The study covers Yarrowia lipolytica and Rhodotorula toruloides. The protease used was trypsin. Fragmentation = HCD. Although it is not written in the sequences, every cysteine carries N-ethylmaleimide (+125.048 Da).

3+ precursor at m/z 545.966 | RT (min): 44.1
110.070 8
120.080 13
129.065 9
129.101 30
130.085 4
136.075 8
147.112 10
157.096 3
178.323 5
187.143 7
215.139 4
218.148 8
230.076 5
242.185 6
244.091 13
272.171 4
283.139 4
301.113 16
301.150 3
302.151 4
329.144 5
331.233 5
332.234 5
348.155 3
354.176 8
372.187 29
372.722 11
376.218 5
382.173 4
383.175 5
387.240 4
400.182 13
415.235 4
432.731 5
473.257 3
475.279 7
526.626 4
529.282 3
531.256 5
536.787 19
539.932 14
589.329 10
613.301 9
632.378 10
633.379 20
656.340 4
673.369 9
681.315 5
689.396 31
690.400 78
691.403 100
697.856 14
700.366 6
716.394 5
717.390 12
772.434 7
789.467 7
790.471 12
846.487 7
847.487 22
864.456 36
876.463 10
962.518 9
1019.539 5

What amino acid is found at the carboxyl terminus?
Lysine, K.

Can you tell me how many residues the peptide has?
Peptide length = 14 residues.

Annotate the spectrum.
120.080 [imm F], 129.101 [y1-H2O], 130.085 [y1-NH3], 136.075 [imm Y], 147.112 [y1], 242.185 [b2], 376.218 [y3], 432.731 [y7^2+], 473.257 [y8-H2O^2+], 531.256 [internal-PGNYV], 589.329 [y5], 656.340 [b6-NH3], 673.369 [b6], 697.856 [y12^2+], 700.366 [y6-NH3], 717.390 [y6], 772.434 [b7], 864.456 [y7]

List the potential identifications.
LKPGNYVFQNVQTK
Assignment confidence: confident, 99%
Other candidates: n/a
Likely co-fragmented peptide: AGDGVGPGFIAK, charge 2, m/z 544.79; its peaks: 129.065 [b2], 218.148 [y2], 244.091 [b3], 301.113 [b4], 331.233 [y3], 400.182 [b5], 632.378 [y6], 689.396 [y7]